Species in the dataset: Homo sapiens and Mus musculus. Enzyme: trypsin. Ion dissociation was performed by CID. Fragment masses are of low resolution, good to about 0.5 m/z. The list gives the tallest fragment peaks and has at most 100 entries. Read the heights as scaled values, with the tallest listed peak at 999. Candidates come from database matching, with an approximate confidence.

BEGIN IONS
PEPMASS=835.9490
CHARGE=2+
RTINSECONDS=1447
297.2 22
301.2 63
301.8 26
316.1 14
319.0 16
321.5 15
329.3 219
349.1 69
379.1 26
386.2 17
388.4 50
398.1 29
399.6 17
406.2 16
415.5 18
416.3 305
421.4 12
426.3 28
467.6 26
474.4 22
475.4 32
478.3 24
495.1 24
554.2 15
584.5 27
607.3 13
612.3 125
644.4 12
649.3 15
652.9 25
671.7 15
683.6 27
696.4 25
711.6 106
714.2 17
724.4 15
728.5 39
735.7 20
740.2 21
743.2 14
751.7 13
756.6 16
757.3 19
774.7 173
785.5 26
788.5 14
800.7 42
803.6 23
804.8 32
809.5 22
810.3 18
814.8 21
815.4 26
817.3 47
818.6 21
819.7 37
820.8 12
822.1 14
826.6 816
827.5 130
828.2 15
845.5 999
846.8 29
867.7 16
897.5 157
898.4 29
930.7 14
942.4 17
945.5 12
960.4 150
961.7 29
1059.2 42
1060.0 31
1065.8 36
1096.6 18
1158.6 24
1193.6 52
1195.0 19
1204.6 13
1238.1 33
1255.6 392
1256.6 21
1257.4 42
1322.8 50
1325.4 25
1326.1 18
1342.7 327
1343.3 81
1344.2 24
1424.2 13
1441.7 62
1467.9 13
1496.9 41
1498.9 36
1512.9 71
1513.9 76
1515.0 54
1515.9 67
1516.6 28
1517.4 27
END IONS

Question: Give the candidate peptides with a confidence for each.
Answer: (tmt)-VSPVVDAPAQESSR
Est. probability: 0.99
Other possibilities: nothing close

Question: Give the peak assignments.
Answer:
y(8): 845.5
b(6): 826.6
y(12): 1255.6
y(13): 1342.7
b(2): 416.3
b(1): 329.3
y(7): 774.7
b(7): 897.5
y(9): 960.4
b(6) 13C: 827.5
b(4): 612.3
b(5): 711.6
y(3): 349.1
a(1): 301.2
b(10): 1193.6
b(11): 1322.8
a(2): 388.4
b(13): 1496.9
b(9): 1065.8
b(7) 13C: 898.4
a(4): 584.5
a(5): 683.6
y(4): 478.3
y(11): 1158.6
y(12) 13C: 1256.6

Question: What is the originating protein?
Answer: MICAL-like protein 2 (Micall2, Q3TN34, Mus musculus), residues 557 to 570.

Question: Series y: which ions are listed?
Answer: y3, y4, y7, y8, y9, y11, y12 and y13.

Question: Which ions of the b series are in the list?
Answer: b1, b2, b4, b5, b6, b7, b9, b10, b11 and b13.

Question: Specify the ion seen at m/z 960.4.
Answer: The m/z 960.4 peak is y(9), meaning the last 9 residues (DAPAQESSR), charge 1+.